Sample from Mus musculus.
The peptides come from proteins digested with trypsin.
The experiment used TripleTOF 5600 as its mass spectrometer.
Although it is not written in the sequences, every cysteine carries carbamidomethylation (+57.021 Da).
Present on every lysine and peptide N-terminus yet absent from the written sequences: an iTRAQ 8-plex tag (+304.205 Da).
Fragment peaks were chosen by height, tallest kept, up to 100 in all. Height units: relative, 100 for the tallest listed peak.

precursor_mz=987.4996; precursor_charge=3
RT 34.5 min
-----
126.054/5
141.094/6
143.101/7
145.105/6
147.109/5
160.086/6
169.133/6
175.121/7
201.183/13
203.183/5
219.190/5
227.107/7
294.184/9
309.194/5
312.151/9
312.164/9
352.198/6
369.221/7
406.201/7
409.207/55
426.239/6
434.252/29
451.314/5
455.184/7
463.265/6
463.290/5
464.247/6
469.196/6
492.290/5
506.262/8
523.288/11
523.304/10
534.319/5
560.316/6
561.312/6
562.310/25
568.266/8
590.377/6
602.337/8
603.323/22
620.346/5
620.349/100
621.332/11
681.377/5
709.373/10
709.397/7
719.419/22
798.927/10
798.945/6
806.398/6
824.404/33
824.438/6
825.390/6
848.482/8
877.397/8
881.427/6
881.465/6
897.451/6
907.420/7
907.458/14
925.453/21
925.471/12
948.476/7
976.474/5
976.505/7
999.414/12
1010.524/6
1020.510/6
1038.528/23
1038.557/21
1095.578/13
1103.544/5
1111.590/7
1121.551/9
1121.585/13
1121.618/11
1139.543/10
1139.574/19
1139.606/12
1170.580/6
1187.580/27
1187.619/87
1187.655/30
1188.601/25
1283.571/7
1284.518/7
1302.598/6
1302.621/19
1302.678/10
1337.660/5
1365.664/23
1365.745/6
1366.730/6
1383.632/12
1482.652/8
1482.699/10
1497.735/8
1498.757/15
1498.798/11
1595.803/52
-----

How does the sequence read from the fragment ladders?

The precursor has m/z 987.4996 and charge 3+, which gives a neutral mass of 2959.477 Da.

Beginning at water plus a proton (19.018), read the y ions from the C-terminus:
y1 175.121: +156.103 = R
y3 369.221: +194.100 = maybe G + H, or P + P; order not shown
y4 426.239: +57.018 = G
y5 523.304: +97.065 = P
y6 620.349: +97.045 = P
y7 719.419: +99.070 = V
y9 976.505: +257.086 = maybe C(+57.02) + P, or E + Q; order not shown
y11 1187.619: +211.114 = maybe N + P; order not shown
y 1498.757: +311.138 = residues not identified by this step
y 1595.803: +97.046 = P
Gap from the last y ion to MH+: 1364.68 = residues not identified by this step

b series | from N-terminus | start H+ (1.007):
b1 434.252: +433.245 = E with the terminal +304.21
b2 562.310: +128.058 = Q
b3 709.373: +147.063 = F
b4 824.404: +115.031 = D
b5 925.453: +101.049 = T
b6 1038.528: +113.075 = L/I
b7 1139.574: +101.046 = T
b9 1365.664: +226.090 = maybe E + P; order not shown

These singly charged ions give only part of the sequence: EQFDTLT<gap 226.090>P<gap 311.138><gap 211.114><gap 257.086>VPPG<gap 194.100>R. Read L as L or I.

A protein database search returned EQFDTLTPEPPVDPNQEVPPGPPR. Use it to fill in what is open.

- PE: calculated 226.095, observed 226.090
- PVD: calculated 311.148, observed 311.138
- PN: calculated 211.096, observed 211.114
- QE: calculated 257.101, observed 257.086
- PP: calculated 194.106, observed 194.100
Total: 2959.487 Da calculated, 2959.477 Da from the precursor.

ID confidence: high
Assigned peaks:
* 620.349 = y6
* 1187.619 = y11
* 409.207 = int PPVD
* 1595.803 = y15
* 824.404 = b4
* 434.252 = b1
* 562.310 = b2
* 1038.528 = b6
* 1365.664 = b9
* 719.419 = y7
* 603.323 = y6-NH3
* 925.453 = b5
* 1139.574 = b7
* 1302.621 = y12
* 1498.757 = y14
* 907.458 = b5-H2O
* 1121.585 = b7-H2O
* 523.304 = y5
* 709.373 = b3
* 312.151 = int PVD
* 568.266 = int PNQEV
* 506.262 = y5-NH3
* 455.184 = int DPNQ
* 369.221 = y3
* 976.505 = y9
* 1111.590 = a7
* 175.121 = y1
* 897.451 = a5
* 1170.580 = y11-NH3
* 352.198 = y3-NH3
* 426.239 = y4
* 1020.510 = b6-H2O
* 806.398 = b4-H2O
* 681.377 = a3
* 534.319 = a2